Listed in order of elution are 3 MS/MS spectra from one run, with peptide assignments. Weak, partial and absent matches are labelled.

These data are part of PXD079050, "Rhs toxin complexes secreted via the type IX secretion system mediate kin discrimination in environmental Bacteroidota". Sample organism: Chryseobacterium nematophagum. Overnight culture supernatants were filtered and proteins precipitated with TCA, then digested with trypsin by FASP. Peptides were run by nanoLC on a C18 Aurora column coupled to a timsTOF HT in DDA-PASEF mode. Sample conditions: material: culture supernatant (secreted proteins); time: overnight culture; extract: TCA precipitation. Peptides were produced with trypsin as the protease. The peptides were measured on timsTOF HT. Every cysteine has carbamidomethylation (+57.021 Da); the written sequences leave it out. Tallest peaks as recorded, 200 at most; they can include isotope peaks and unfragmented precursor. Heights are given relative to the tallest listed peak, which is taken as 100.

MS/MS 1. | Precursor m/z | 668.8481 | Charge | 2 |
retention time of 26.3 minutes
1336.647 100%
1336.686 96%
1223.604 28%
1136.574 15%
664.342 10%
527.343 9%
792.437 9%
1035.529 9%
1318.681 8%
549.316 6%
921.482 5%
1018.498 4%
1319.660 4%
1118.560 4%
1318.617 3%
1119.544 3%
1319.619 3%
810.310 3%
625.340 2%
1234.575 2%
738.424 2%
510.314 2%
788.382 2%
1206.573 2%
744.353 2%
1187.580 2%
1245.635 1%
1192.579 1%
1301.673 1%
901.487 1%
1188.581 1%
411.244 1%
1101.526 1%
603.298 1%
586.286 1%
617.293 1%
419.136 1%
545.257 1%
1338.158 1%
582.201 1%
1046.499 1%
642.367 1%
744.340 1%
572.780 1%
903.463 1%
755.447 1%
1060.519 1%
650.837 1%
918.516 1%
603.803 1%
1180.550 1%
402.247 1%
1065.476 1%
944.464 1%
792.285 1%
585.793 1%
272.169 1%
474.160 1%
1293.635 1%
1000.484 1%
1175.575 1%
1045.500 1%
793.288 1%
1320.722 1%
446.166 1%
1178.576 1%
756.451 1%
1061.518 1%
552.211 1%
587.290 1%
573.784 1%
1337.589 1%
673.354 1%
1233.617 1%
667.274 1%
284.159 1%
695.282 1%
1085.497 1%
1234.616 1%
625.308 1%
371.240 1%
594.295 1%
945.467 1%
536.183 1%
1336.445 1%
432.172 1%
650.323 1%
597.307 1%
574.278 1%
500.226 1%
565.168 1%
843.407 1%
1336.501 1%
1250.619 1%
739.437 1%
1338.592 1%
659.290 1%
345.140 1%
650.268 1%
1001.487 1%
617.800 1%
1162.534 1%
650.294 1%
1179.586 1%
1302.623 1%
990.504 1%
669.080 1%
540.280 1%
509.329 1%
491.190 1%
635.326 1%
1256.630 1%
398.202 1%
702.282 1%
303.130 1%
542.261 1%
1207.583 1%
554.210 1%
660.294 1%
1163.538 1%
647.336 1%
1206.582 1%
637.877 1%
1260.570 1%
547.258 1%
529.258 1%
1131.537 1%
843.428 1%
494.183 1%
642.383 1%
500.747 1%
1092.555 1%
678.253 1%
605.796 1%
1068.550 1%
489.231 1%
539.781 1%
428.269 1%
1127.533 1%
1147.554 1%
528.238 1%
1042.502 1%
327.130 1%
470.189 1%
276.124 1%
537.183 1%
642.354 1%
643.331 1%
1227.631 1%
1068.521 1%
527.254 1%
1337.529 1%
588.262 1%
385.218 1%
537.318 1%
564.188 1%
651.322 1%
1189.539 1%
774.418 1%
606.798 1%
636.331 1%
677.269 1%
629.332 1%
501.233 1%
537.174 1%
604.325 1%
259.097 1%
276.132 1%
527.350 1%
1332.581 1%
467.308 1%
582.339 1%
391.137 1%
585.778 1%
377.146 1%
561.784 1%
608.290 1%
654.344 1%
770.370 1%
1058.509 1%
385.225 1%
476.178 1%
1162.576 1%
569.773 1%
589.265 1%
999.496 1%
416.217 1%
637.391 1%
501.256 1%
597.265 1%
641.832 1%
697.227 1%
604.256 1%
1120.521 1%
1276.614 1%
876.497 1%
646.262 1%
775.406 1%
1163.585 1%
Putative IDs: {"ISTNEKDFNIR": "99%"}
Fragment matches: 402.247 y3, 549.316 y4, 664.342 y5, 792.437 y6, 921.482 y7, 1035.529 y8, 1136.574 y9, 1223.604 y10, 416.217 b4, 545.257 b5, 673.354 b6, 788.382 b7, 1162.576 b10, 385.218 y3-17, 775.406 y6-17, 903.463 y7-18, 1018.498 y8-17, 1118.560 y9-18, 1119.544 y9-17, 1206.573 y10-17, 603.298 y10-18^2+, 284.159 b3-18, 398.202 b4-18, 770.370 b7-18, 1336.686 prec, 303.130 internal STN, 327.130 internal TNE-18, 345.140 internal TNE, 377.146 internal DFN, 432.172 internal STNE, 603.803 y10-18^2+ isotope, 1163.585 b10 isotope, 1207.583 y10-17 isotope
Likely interfering peptide: DYNTVDMSHVR/2 at m/z 668.80, with 411.244 y3, 744.353 y6, 944.464 y8, 1058.509 y9

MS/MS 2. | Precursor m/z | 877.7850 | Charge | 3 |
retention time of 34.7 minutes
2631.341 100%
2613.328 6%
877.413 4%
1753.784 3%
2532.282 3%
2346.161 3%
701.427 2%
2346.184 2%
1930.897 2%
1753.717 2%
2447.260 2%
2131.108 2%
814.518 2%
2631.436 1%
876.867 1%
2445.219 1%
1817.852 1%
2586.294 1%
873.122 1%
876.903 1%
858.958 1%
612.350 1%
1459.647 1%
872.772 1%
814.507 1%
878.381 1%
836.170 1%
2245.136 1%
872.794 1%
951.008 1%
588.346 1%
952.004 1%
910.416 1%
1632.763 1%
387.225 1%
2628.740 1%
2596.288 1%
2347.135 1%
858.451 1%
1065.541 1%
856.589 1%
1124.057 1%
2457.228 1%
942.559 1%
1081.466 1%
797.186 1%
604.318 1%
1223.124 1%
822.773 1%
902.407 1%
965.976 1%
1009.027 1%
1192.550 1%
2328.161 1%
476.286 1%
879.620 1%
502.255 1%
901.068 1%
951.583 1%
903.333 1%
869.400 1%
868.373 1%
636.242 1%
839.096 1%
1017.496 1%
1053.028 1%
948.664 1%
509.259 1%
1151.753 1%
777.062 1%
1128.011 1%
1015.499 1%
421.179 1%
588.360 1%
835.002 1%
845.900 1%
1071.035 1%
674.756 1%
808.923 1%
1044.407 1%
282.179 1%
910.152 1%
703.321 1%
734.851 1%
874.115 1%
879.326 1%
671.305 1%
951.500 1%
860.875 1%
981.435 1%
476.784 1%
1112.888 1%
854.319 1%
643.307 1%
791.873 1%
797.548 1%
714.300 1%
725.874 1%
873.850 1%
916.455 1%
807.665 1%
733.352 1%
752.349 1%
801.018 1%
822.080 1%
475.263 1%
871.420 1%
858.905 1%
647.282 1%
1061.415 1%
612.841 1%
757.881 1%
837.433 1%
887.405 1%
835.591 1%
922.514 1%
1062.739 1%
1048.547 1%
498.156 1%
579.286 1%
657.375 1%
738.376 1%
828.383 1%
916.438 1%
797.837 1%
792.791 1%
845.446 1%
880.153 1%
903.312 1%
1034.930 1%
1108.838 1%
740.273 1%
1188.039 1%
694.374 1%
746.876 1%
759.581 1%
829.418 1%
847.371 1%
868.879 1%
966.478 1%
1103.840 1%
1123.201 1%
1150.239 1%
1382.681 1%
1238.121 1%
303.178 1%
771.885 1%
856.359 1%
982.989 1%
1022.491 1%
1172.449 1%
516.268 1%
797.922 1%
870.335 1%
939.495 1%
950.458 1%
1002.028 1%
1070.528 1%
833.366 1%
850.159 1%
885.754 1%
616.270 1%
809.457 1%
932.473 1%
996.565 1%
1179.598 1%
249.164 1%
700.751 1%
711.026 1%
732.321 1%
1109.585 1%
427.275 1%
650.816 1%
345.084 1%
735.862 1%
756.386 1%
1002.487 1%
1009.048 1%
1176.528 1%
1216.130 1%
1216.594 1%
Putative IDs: {"VSVTDNDGKVTEYSANHIIIATGAR": "60%", "another sequence or form": "40%"}
Fragment matches: 303.178 y3, 475.263 y5, 588.346 y6, 701.427 y7, 814.518 y8, 951.583 y9, 476.286 y9^2+, 612.350 y12^2+, 808.923 y15^2+, 858.451 y16^2+, 922.514 y17^2+, 951.008 y18^2+, 1065.541 y20^2+, 2245.136 y21, 2346.161 y22, 2445.219 y23, 1223.124 y23^2+, 2532.282 y24, 387.225 b4, 502.255 b5, 916.438 b9, 1015.499 b10, 1817.852 b17, 1930.897 b18, 965.976 b18^2+, 1022.491 b19^2+, 2457.228 b24, 2328.161 y22-18, 714.300 b7-17, 1070.528 b20-17^2+, 2631.341 prec, 476.784 y9^2+ isotope, 858.958 y16^2+ isotope, 966.478 b18^2+ isotope, 1071.035 b20-17^2+ isotope

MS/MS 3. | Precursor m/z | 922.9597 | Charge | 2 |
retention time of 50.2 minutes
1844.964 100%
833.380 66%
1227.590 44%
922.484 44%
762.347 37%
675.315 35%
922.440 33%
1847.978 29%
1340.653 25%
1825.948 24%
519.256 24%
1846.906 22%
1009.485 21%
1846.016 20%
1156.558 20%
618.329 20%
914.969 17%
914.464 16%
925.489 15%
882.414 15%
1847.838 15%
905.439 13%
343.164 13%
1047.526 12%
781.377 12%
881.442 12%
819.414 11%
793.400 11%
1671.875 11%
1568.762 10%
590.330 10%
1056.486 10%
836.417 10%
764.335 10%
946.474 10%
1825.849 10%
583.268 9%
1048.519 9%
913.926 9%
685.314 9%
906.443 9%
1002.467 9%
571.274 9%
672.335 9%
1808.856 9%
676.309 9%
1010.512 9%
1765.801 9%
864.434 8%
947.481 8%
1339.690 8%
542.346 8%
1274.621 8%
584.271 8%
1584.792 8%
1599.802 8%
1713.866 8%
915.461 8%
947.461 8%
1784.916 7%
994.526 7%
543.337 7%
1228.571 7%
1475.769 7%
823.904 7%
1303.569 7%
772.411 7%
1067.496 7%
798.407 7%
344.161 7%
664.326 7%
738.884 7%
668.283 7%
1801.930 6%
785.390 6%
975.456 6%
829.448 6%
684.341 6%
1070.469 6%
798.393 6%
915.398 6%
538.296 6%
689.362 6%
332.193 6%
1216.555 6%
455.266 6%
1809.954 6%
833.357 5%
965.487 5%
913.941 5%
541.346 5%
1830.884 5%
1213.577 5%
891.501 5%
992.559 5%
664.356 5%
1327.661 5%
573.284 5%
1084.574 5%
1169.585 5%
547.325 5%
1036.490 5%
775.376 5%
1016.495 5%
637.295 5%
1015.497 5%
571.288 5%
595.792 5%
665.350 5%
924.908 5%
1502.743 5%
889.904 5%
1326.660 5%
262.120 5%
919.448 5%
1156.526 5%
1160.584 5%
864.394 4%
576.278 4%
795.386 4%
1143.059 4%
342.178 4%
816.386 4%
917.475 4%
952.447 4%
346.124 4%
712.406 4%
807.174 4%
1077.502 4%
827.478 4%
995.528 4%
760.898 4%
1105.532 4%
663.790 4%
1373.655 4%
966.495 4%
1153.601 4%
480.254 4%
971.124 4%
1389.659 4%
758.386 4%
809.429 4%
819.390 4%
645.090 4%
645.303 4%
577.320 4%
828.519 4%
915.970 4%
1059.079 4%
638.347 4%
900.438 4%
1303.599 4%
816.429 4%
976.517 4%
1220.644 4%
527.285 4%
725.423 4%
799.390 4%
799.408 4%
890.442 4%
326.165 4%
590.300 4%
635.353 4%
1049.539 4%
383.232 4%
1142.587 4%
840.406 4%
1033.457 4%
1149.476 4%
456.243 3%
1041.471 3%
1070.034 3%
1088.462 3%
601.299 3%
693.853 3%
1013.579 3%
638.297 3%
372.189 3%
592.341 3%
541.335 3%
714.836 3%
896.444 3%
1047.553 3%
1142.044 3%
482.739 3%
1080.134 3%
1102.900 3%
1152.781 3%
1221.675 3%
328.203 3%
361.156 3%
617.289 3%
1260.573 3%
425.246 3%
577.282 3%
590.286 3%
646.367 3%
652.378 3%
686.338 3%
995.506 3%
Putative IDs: {"DLNLDNLTIASPDMGGAK": "99%"}
Fragment matches: 332.193 y4, 675.315 y7, 762.347 y8, 833.380 y9, 946.474 y10, 1047.526 y11, 1160.584 y12, 1274.621 y13, 1389.659 y14, 1502.743 y15, 343.164 b3, 456.243 b4, 571.274 b5, 685.314 b6, 798.393 b7, 1142.587 y12-18, 686.338 y14-18^2+, 1599.802 y16-17, 668.283 b6-17, 781.377 b7-17, 881.442 b8-18, 882.414 b8-17, 994.526 b9-18, 995.506 b9-17, 913.941 prec-18^2+, 914.464 prec-17^2+, 799.390 b7 isotope, 914.969 prec-17^2+ isotope, 947.481 y10 isotope, 995.528 b9-18 isotope